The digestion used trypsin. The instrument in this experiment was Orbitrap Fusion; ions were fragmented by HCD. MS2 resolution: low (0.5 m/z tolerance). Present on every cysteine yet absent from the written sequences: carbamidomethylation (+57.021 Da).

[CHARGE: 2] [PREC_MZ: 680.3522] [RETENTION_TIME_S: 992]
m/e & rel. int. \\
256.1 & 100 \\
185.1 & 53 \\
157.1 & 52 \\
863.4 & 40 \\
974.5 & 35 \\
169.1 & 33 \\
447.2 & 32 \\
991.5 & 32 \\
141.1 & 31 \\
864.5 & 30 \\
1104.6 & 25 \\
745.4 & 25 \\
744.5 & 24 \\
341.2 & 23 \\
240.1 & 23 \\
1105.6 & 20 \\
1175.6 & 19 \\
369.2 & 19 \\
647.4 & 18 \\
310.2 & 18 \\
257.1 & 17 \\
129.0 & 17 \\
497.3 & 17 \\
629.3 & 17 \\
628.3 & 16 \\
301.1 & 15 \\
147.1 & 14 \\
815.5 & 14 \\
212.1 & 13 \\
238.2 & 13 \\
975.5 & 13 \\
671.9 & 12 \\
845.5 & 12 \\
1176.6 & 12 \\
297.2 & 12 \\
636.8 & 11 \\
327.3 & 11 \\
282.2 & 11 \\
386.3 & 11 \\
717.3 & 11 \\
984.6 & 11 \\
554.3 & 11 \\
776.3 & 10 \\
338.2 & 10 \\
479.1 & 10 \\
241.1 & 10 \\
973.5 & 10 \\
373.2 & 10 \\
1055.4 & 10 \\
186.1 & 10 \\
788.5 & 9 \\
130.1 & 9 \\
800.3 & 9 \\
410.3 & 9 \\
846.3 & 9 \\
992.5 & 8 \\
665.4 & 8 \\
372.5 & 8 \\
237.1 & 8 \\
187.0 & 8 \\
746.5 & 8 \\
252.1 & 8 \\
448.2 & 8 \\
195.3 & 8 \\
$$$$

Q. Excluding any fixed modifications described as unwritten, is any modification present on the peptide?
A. No, none to report.

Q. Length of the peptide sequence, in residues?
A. It has 12 residues.

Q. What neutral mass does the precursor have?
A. 1358.690 Da, i.e. (m/z − 1.00728) × 2.

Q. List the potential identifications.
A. {"SPALQSETVHYK": "high, 99%"}

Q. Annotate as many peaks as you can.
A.
m/z 147.1: y1
m/z 310.2: y2
m/z 447.2: y3
m/z 647.4: y5
m/z 776.3: y6
m/z 863.4: y7
m/z 991.5: y8
m/z 1104.6: y9
m/z 1175.6: y10
m/z 636.8: y11++
m/z 185.1: b2
m/z 256.1: b3
m/z 369.2: b4
m/z 497.3: b5
m/z 629.3: y5-H2O
m/z 973.5: y8-H2O
m/z 238.2: b3-H2O
m/z 157.1: a2
m/z 341.2: a4
m/z 448.2: y3 isotope
m/z 992.5: y8 isotope
m/z 1105.6: y9 isotope
m/z 1176.6: y10 isotope